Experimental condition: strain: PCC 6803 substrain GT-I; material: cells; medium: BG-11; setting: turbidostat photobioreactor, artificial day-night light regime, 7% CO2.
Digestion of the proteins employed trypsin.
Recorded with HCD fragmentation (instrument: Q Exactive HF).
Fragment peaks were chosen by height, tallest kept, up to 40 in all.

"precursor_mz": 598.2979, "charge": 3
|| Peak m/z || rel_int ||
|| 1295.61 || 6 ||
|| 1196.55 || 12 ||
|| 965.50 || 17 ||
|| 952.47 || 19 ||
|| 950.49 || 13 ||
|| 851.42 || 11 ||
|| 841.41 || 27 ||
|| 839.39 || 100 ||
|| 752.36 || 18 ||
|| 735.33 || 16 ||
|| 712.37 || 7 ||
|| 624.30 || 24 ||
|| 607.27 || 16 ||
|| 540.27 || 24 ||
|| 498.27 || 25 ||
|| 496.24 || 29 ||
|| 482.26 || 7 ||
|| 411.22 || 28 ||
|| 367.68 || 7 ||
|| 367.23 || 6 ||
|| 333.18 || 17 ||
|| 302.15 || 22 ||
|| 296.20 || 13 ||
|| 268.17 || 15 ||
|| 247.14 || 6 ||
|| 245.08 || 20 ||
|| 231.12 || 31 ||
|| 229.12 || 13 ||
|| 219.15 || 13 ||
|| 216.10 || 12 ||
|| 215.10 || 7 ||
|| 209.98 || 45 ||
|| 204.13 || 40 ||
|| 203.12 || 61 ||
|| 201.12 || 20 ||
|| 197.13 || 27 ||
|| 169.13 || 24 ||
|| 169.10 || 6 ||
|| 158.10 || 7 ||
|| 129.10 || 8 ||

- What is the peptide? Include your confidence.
  MVAPVVDEISQQYEGK, probability 0.99

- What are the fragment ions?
  * 839.39 = y_7
* 203.12 = a_2
* 204.13 = y_2
* 231.12 = b_2
* 496.24 = y_4
* 411.22 = int. PVVD
* 841.41 = b_8
* 197.13 = int. PV
* 498.27 = b_5
* 540.27 = int. PVVDE
* 169.13 = int. PV-CO
* 624.30 = y_5
* 302.15 = b_3
* 245.08 = int. DE
* 201.12 = int. IS
* 952.47 = y_8
* 752.36 = y_6
* 333.18 = y_3
* 607.27 = y_5-NH3
* 735.33 = y_6-NH3
* 268.17 = int. VAP
* 296.20 = int. PVV
* 1196.55 = y_10
* 216.10 = int. SQ
* 129.10 = y_1-H2O
* 215.10 = int. VD
* 367.68 = y_6-H2O 2+
* 712.37 = b_7
* 367.23 = int. VAPV
* 169.10 = int. AP
* 1295.61 = y_11

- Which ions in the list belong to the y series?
  y2, y3, y4, y5, y6, y7, y8, y10 and y11.